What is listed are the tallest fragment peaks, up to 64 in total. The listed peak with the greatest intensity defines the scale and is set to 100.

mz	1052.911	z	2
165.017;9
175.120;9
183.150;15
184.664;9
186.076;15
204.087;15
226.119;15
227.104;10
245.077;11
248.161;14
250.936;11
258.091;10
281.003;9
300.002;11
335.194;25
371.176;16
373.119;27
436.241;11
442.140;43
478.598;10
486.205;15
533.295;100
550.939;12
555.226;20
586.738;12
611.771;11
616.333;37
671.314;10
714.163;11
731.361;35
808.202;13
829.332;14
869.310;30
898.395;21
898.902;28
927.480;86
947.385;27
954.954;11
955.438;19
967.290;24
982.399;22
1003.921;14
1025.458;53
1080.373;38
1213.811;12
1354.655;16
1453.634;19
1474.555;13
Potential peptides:
- IPC[Carbamidomethyl]DS[Phospho]PQSDPVDT[Phospho]PTSTK, high, 95%
Modifications: carbamidomethylation on C3, phosphorylation on S5 and phosphorylation on T13
Theoretical neutral mass: 2103.8109 Da
Bond coverage: 8 of 17
Neutral mass: 2103.807 Da
Stretches of unproven order: I1-C3, S5-D9, P10-V11, D12-T13, T17-K18
Peak identities: y5 = 533.295, y9-H3PO4 = 927.480, y9 = 1025.458, b9 = 1080.373, y6-H3PO4 = 616.333, y7-H3PO4 = 731.361, int. PC[Carbamidomethyl]D = 373.119, y17-H3PO4^2 = 947.385, y3 = 335.194, b9-H3PO4 = 982.399, b5-H3PO4 = 555.226, y13-H3PO4 = 1354.655, b3 = 371.176, b4 = 486.205, a2 = 183.150, int. PQ = 226.119, y7 = 829.332, p-H3PO4^2 = 1003.921, y2 = 248.161, b13-H3PO4 = 1474.555, y4 = 436.241, int. PC[Carbamidomethyl] = 258.091

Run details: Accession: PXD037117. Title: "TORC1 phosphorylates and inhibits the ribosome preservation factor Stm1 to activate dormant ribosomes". The study covers Saccharomyces cerevisiae and Homo sapiens. Conditions of this sample: extract: phosphopeptides (Fe(III)-IMAC enrichment). Acquisition instrument: Orbitrap Fusion Lumos.